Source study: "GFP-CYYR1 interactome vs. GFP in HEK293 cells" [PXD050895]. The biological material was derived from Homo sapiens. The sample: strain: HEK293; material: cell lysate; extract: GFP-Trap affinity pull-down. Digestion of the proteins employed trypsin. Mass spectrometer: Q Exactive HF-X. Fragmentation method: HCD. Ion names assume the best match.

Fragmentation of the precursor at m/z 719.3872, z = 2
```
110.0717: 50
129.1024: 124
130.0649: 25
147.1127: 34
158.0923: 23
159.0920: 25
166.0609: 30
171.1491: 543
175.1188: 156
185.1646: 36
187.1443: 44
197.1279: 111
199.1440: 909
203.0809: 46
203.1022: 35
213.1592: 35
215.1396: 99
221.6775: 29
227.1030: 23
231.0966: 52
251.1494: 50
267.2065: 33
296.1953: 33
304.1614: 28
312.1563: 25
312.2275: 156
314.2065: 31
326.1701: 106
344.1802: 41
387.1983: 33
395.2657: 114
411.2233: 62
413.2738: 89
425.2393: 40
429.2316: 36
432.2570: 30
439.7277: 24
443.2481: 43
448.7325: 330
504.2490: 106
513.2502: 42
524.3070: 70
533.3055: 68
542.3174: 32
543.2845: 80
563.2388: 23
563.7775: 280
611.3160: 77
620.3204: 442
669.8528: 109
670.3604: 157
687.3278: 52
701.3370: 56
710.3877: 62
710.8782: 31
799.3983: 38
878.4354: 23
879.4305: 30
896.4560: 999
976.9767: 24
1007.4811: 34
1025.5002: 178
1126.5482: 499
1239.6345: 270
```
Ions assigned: y1 +R (175.1188), y2 +E (304.1614), y3 +K (432.2570), y4 +T (533.3055), y5 +H (670.3604), y6 +E (799.3983), y7 +P (896.4560), y7^2+ (448.7325), y8 +E (1025.5002), y8^2+ (513.2502), y9 +T (1126.5482), y9^2+ (563.7775), y10 +I (1239.6345), y10^2+ (620.3204), y11^2+ +V (669.8528), b2 +VV (199.1440), b3 +I (312.2275), b4 +T (413.2738), b5 +E (542.3174), y1-17 (158.0923), y7-17 (879.4305), y7-18^2+ (439.7277), y8-18 (1007.4811), y8-18^2+ (504.2490), y10-18^2+ (611.3160), b4-18 (395.2657), b5-18 (524.3070), a2 (171.1491), precursor-18^2+ (710.3877), precursor-17^2+ (710.8782), int VI-28 (185.1646), int IT-28 (187.1443), int IT-18 (197.1279), int TE-28 (203.1022), int VI (213.1592), int IT (215.1396), int EP (227.1030), int TE (231.0966), int VIT-18 (296.1953), int VIT (314.2065), int ITE-18 (326.1701), int ITE (344.1802), int VITE (443.2481), imm H (110.0717)
Top hit: VVITEPEHTKER (0.99)
Molecular formula: C62H104N18O21
Precursor mass error: -1.7 ppm
Protein: Protein RCC2 (RCC2, Q9P258)
Precursor neutral mass: 1436.760 Da
Cleavage: one end was not made by the enzyme
Order not shown by the fragments: none